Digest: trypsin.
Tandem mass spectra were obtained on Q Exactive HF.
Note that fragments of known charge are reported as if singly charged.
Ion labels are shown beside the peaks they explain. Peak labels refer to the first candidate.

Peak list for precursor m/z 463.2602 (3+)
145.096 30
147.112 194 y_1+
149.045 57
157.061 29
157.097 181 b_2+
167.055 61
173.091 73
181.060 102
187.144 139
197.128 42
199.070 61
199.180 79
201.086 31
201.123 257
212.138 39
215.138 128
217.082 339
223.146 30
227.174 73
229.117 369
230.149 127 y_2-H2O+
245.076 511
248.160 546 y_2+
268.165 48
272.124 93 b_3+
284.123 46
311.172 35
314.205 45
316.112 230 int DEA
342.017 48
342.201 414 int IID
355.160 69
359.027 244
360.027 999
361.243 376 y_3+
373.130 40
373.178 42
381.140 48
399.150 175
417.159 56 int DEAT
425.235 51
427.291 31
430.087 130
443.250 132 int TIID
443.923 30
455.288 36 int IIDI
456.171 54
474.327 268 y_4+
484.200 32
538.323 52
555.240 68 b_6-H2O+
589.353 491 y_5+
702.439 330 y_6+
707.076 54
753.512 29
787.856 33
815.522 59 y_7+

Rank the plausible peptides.
GVDEATIIDILTK
Match confidence: 99%

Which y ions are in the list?
y1, y2, y3, y4, y5, y6 and y7.

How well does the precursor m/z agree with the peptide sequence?
Against the calculated m/z of 463.2608, the error is -1.3 ppm.

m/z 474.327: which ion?
mz=474.327; ion=y_4+; description=the last 4 residues (ILTK), charge 1+

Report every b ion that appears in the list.
b2 and b3.